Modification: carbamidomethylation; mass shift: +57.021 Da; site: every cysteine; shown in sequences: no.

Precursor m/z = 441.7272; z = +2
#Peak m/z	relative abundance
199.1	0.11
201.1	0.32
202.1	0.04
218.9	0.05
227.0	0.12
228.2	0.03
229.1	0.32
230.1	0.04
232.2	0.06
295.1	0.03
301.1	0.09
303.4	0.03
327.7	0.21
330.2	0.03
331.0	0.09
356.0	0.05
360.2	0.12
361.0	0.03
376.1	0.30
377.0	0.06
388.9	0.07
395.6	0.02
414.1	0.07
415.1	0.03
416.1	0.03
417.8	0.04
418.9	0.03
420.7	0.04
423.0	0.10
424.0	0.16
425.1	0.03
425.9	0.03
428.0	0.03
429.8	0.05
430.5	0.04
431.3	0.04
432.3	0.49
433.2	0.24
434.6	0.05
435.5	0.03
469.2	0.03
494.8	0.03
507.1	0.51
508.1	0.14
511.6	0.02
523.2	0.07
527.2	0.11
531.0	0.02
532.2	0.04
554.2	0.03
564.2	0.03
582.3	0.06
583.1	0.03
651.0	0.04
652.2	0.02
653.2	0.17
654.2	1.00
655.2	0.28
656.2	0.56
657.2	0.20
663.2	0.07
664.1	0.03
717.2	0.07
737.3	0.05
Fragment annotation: {"y2+": 232.2, "y3+": 360.2, "y4+": 507.1, "y5+": 654.2, "y5++": 327.7, "b2+": 229.1, "b3+": 376.1, "b4+": 523.2, "a2+": 201.1, "prec-H2O++": 432.3, "b3+ M+1": 377.0, "y4+ M+1": 508.1, "y5+ M+1": 655.2}
Possible peptides:
#1 DLFFQGR | 0.90
PTMs: none; Molecular formula: C41H59N11O11; Monoisotopic mass: 881.4396 Da; Mass error: +0.3 ppm; Backbone bonds with an ion: 4 of 6; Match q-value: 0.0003; Residues whose order the peaks leave open: D1-L2, G6-R7

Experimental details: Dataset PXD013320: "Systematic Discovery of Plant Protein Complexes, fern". Material from Ceratopteris richardii was analysed. Sample details: run type: fraction series; material: frond extract; extract: native extract, size exclusion chromatography. Digestion: trypsin. Spectra from Orbitrap Fusion. Low-resolution MS/MS; allow 0.5 m/z on fragment masses.